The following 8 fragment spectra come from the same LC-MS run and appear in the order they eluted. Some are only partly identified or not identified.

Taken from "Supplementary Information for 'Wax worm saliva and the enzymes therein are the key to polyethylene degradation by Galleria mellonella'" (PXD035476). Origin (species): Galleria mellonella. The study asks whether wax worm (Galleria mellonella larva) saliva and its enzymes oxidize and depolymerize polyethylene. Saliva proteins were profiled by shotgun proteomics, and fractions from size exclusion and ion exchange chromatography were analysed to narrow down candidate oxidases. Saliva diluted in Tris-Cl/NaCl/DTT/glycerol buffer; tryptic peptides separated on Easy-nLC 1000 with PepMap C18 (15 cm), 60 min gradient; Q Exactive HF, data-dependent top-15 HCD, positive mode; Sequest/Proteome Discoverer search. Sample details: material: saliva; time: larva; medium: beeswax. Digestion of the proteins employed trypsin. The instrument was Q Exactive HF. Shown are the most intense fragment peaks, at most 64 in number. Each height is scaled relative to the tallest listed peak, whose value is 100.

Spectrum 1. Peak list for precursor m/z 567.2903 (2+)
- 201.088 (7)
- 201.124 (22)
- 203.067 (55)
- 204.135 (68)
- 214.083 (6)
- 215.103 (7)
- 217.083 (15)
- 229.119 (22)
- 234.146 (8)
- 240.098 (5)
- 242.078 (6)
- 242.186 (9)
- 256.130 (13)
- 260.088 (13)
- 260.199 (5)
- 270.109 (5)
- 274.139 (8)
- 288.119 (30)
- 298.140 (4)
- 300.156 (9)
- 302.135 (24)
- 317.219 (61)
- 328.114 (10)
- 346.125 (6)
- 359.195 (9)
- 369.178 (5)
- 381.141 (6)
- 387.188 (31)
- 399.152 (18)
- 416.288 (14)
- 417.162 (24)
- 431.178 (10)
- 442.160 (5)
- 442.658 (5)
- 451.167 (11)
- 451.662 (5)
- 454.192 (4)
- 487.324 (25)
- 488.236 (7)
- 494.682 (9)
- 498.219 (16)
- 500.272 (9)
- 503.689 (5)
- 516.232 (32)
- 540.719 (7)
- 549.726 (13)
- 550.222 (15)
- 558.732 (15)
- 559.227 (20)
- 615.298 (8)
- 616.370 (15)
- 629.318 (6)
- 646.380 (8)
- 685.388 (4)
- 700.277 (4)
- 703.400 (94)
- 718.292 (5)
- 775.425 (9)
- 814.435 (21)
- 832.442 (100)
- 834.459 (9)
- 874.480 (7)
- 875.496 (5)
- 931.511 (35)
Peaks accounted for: no ion series assigned
Ranking: unassigned
Neutral mass: 1132.566 Da

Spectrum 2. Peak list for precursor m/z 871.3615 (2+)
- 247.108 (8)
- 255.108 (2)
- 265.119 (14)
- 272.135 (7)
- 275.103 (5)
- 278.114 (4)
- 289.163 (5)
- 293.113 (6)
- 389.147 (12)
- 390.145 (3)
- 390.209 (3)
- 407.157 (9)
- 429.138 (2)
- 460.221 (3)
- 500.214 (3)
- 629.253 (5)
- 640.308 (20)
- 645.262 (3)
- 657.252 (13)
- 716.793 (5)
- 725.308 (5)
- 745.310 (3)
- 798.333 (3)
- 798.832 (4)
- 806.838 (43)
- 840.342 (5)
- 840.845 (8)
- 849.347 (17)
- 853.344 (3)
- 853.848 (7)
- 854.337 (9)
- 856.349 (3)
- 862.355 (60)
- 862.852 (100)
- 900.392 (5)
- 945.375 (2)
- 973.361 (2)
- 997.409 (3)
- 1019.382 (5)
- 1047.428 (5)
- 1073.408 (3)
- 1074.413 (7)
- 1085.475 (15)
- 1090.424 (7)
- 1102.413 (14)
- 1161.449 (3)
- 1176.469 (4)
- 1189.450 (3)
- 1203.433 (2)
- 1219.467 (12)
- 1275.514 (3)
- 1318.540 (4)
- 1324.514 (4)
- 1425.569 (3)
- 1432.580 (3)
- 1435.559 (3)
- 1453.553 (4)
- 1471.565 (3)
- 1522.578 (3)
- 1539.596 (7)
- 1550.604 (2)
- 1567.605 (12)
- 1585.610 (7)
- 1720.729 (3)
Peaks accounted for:
289.16 → y2 +NR
390.21 → y3 +T
640.31 → y5 +SY
900.39 → y7 +ME
1085.48 → y9 +AN
725.31 → y12++ +NVE[+21.9819]
806.84 → y13++ +Y
293.11 → b2 +EY
407.16 → b3 +N
657.25 → b5 +VE[+21.9819]
1102.41 → b9
1189.45 → b10 +S
1453.55 → b12 +YT
1567.61 → b13 +N
272.14 → y2-NH3
997.41 → y8-NH3
1219.47 → y10-NH3
1318.54 → y11-NH3
1432.58 → y12-NH3
716.79 → y12-NH3++
798.33 → y13-NH3++
275.10 → b2-H2O
389.15 → b3-H2O
1435.56 → b12-H2O
265.12 → a2
629.25 → a5
1161.45 → a10
1425.57 → a12
862.36 → parent-H2O++
862.85 → parent-NH3++
278.11 → int YN
798.83 → y13-NH3++ iso1
Ranking:
- EYNVEANMESYTNR and a sodium ion in place of a proton (+21.982 Da), position not fixed by the fragments (confidence 0.90)
Neutral mass: 1740.708 Da

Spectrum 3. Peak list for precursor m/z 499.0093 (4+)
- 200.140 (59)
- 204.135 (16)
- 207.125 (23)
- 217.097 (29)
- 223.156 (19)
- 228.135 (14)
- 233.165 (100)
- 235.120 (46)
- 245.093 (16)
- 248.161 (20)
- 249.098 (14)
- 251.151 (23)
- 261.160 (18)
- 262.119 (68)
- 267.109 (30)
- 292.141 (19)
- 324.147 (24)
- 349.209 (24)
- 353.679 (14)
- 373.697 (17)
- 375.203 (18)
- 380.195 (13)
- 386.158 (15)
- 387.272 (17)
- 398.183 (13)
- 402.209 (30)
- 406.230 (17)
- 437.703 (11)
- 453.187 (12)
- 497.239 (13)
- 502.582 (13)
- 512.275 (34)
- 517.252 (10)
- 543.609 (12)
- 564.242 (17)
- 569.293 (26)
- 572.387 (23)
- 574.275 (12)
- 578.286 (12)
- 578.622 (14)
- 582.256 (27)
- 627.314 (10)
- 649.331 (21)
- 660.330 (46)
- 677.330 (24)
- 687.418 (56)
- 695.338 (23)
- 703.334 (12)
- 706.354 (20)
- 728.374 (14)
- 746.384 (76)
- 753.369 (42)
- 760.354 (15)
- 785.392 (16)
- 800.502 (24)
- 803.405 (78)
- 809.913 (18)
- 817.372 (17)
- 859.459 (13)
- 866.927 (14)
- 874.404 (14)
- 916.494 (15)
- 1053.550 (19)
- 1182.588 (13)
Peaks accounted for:
248.16 → y2 +TK
349.21 → y3 +T
512.28 → y4 +Y
706.35 → y5 +H[+57.0215]
353.68 → y5++
803.41 → y6 +P
402.21 → y6++
916.49 → y7 +L
1053.55 → y8 +H
1182.59 → y9 +E
660.33 → y10++ +H
753.37 → y11++ +W
502.58 → y11+++
809.91 → y12++ +L
866.93 → y13++ +N
578.29 → y13+++
627.31 → y14+++ +F
261.16 → b2 +LF
375.20 → b3 +N
785.39 → y6-H2O
233.17 → a2
380.20 → int EHL
453.19 → int WHE
517.25 → int HEHL
578.62 → y13+++ iso1
Ranking:
- LFNLWHEHLPH[+57.0215]YTTK (confidence 0.55)
- LFNLWHEH[+57.0215]LPHYTTK (confidence 0.10)
- LFNLWHEHLPHYTTK[+57.0215] (confidence 0.05)
Same sequence; the site is what is uncertain.
Neutral mass: 1992.008 Da

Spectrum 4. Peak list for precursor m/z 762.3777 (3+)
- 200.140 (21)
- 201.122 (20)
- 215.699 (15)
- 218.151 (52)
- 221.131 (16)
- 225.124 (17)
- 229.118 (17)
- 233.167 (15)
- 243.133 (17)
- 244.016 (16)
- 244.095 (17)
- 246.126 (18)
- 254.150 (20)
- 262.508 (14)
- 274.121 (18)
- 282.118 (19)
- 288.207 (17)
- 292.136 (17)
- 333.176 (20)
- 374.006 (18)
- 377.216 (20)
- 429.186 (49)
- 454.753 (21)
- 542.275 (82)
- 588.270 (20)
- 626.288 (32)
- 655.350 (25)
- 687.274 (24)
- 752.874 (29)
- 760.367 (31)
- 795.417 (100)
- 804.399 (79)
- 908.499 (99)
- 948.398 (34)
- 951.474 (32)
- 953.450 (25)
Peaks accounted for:
218.15 → y2 +AK
333.18 → y3 +D
948.40 → y8
282.12 → b3 +GSH
429.19 → b4 +F
542.28 → b5 +L
795.42 → b8 +PGV
908.50 → b9 +I
454.75 → b9++
200.14 → y2-H2O
201.12 → y2-NH3
244.10 → int EN
254.15 → int PGV
Ranking:
- GSHFLPGVILAENNEENEDAK at M+2 (confidence 0.85)
Elemental formula: C98H151N27O36 | Backbone bonds with an ion: 8 of 20 | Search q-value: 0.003 | Neutral mass: 2284.111 Da (M+2 peak)

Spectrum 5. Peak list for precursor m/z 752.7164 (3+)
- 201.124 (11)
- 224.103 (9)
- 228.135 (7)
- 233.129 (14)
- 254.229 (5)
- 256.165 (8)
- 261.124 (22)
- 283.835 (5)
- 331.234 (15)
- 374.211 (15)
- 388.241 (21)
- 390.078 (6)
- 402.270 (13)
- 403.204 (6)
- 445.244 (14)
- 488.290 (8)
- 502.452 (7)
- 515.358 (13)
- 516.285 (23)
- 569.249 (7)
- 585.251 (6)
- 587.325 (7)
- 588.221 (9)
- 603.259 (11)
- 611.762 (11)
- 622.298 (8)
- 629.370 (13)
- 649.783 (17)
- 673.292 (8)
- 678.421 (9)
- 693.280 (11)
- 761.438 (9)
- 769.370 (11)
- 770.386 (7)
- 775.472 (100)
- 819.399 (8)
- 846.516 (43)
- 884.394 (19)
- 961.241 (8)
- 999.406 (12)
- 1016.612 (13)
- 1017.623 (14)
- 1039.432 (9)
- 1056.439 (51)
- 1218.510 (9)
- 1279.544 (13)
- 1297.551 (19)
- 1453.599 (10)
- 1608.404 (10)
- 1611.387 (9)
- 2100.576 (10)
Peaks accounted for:
331.23 → y3 +ALK
402.27 → y4 +A
515.36 → y5 +L
678.42 → y6 +Y
775.47 → y7 +P
388.24 → y7++
846.52 → y8 +A
1016.61 → y10 +GL
629.37 → y13++ +GPS
622.30 → b6
769.37 → b7 +F
884.39 → b8 +D
999.41 → b9 +D
1056.44 → b10 +G
1297.55 → b13 +PSG
1039.43 → b10-NH3
611.76 → b12-H2O++
1279.54 → b13-H2O
233.13 → int PY-CO
256.17 → int LAA
261.12 → int PY
374.21 → int PYL
445.24 → int LAPY
516.29 → int PYLAA
1017.62 → y10 iso1
Ranking:
- AIGNHEFDDGPSGLAPYLAALK (confidence 0.99)
Elemental formula: C102H154N26O32 | Backbone bonds with an ion: 13 of 21 | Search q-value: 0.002 | Neutral mass: 2255.127 Da

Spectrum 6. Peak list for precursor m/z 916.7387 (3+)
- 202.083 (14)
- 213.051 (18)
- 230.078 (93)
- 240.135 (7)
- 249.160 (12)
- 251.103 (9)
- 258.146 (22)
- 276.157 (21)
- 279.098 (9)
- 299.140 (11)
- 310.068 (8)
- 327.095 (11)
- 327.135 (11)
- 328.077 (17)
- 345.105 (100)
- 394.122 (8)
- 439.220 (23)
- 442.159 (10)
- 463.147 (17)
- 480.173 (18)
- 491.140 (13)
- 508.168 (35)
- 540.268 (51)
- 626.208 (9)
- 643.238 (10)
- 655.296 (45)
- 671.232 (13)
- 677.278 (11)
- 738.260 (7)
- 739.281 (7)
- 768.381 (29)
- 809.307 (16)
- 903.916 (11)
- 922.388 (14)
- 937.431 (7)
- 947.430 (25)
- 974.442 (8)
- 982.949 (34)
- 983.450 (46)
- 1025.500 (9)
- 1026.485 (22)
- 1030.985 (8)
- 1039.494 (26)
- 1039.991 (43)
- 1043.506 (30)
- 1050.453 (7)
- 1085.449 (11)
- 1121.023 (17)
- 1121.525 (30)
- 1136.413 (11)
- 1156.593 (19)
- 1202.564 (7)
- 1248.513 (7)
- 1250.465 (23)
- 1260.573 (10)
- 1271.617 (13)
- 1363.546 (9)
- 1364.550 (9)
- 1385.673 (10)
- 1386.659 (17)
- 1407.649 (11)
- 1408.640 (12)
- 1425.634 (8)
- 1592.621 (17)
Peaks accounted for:
276.16 → y2 +EK
439.22 → y3 +Y
540.27 → y4 +T
655.30 → y5 +D
768.38 → y6 +I
1043.51 → y8 +QF
1156.59 → y9 +I
1271.62 → y10 +D
1385.67 → y11 +N
903.92 → y15++
947.43 → y16++ +S
982.95 → y17++ +A
1039.49 → y18++ +L
1121.02 → y19++ +Y
1202.56 → y20++ +Y
230.08 → b2 +ND
345.11 → b3 +D
508.17 → b4 +Y
671.23 → b5 +Y
1136.41 → b10
1250.47 → b11 +N
1363.55 → b12 +I
1592.62 → b14 +ND
258.15 → y2-H2O
1025.50 → y8-H2O
1026.49 → y8-NH3
974.44 → y17-NH3++
1030.99 → y18-NH3++
213.05 → b2-NH3
327.10 → b3-H2O
328.08 → b3-NH3
491.14 → b4-NH3
202.08 → a2
480.17 → a4
643.24 → a5
251.10 → int DY-CO
279.10 → int DY
299.14 → int YY-CO
327.14 → int YY
442.16 → int DYY
983.45 → y17++ iso1
1039.99 → y18++ iso1
1121.53 → y19++ iso1
1364.55 → b12 iso1
Ranking:
- NDDYYLASGDNINDIQFIDTYEK with a sodium ion in place of a proton (+21.982 Da) (unlocalised) (confidence 0.90)
Neutral mass: 2747.194 Da

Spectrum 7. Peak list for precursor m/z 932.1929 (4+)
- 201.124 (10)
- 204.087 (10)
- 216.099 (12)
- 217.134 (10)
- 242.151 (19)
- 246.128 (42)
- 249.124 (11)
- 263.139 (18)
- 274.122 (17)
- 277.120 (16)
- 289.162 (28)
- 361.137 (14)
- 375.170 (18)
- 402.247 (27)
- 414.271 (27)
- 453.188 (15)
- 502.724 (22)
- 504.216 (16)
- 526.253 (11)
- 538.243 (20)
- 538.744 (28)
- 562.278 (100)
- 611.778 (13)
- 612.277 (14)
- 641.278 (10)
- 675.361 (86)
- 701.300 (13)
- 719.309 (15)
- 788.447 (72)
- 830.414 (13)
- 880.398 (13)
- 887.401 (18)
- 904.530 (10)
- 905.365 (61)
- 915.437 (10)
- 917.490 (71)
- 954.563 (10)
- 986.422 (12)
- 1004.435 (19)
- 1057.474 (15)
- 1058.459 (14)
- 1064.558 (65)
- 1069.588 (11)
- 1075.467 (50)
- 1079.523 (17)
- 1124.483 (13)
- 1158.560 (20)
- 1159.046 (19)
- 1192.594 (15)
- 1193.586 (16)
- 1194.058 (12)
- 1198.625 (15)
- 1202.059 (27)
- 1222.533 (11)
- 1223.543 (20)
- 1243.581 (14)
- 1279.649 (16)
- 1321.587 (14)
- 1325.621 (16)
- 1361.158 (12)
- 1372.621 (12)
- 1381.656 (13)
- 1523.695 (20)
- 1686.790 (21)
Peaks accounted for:
289.16 → y2 +NR
402.25 → y3 +L
562.28 → y4 +C[+57.0215]
675.36 → y5 +L
788.45 → y6 +L
917.49 → y7 +E
1064.56 → y8 +F
1192.59 → y9 +Q
1279.65 → y10 +S
1523.70 → y12 +DE
1686.79 → y13 +Y
1079.52 → y17++
1158.56 → y19++ +SA
1202.06 → y20++ +S
274.12 → b2 +C[+57.0215]L
375.17 → b3 +T
504.22 → b4 +E
719.31 → b6 +SQ
905.37 → b8 +AD
1004.44 → b9 +V
1075.47 → b10 +A
1222.53 → b11 +F
1321.59 → b12 +V
701.30 → b6-H2O
986.42 → b9-H2O
1057.47 → b10-H2O
1058.46 → b10-NH3
246.13 → a2
216.10 → int SQ
249.12 → int FE-CO
277.12 → int FE
361.14 → int SSAD
1223.54 → b11 iso1
Ranking:
- C[+57.0215]LTESQADVAFVSSADLDKYDESQFELLC[+57.0215]LNR at M+2 (confidence 0.99)
Elemental formula: C159H247N41O58S2 | Backbone bonds with an ion: 22 of 31 | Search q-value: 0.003 | Neutral mass: 3724.742 Da (M+2 peak)

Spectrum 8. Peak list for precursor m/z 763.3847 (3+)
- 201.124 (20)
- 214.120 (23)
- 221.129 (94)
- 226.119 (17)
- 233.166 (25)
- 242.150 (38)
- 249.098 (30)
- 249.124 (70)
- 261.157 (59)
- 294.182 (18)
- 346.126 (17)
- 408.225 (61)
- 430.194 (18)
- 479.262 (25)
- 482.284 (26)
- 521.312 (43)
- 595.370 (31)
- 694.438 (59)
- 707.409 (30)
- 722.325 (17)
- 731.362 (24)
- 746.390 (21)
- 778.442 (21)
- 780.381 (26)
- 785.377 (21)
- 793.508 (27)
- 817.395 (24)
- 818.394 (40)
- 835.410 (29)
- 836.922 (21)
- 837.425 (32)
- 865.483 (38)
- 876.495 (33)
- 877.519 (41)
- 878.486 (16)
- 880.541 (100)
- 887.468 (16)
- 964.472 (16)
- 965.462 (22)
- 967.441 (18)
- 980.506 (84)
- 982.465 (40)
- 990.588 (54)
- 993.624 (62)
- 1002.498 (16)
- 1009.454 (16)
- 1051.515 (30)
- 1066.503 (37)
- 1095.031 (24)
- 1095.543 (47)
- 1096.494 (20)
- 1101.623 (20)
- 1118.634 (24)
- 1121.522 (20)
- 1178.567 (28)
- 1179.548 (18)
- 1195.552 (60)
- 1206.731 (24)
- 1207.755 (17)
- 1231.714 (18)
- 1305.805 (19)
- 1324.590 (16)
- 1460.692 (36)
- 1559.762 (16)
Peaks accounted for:
261.16 → y2 +NK
408.23 → y3 +F
521.31 → y4 +L
707.41 → y6 +SV
778.44 → y7 +A
865.48 → y8 +S
980.51 → y9 +D
1460.69 → y13
1559.76 → y14 +V
780.38 → y14++
836.92 → y15++ +L
1051.52 → y19++
1095.03 → y20++ +S
1066.50 → b10
1195.55 → b11 +E
722.33 → y13-NH3++
430.19 → int SDNL
837.43 → y15++ iso1
Ranking:
- VSSDNLLVTDEIDSASVLFNK with a sodium ion in place of a proton (+21.982 Da); the site is not settled (confidence 0.90)
Neutral mass: 2287.132 Da